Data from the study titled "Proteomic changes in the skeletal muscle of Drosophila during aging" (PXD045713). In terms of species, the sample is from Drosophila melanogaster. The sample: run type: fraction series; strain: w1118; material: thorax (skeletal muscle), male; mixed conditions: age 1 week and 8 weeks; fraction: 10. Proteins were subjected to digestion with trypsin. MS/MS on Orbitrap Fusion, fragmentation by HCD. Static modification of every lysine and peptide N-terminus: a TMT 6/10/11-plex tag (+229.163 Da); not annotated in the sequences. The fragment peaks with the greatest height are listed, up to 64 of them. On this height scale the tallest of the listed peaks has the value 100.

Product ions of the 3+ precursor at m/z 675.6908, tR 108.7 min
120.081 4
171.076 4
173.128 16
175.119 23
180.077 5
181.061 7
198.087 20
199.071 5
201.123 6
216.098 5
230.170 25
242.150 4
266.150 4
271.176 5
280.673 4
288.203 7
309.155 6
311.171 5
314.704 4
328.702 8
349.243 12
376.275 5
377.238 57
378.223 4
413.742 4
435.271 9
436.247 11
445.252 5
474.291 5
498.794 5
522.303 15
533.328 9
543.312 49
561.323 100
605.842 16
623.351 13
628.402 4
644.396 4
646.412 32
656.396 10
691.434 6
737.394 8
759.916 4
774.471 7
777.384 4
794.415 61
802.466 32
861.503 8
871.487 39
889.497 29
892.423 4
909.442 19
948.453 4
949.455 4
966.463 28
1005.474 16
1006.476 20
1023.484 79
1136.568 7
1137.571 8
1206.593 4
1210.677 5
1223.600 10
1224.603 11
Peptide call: FPSLQSLGGDGNTSFLR (prob. 0.99)
PTMs: only the fixed ones | Formula: C87[13C]4H142N23[15N]O28 | Mass error: -1.2 ppm | Matched intensity: 81% | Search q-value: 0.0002 | Protein's organism: Drosophila melanogaster | Neutral mass: 2024.051 Da | Order not shown by the fragments: L4-Q5
Peak annotations: y1 (175.119); y2 (288.203); y3 (435.271); y4 (522.303); y5 (623.351); y6 (737.394); y7 (794.415); y8 (909.442); y9 (966.463); y10 (1023.484); y11 (1136.568); y12 (1223.600); b1 (377.238); b2 (474.291); b3 (561.323); b5 (802.466); b6 (889.497); y2-NH3 (271.176); y7-NH3 (777.384); y8-NH3 (892.423); y9-H2O (948.453); y10-H2O (1005.474); b3-H2O (543.312); b4-H2O (656.396); b6-H2O (871.487); a1 (349.243); a3 (533.328); a5 (774.471); a6 (861.503); int. SL-CO (173.128); int. QS-H2O (198.087); int. SL (201.123); int. QS (216.098); int. LQ (242.150); imm(F) (120.081); tag ion (230.170); y9-H2O M+1 (949.455); y11 M+1 (1137.571); y12 M+1 (1224.603)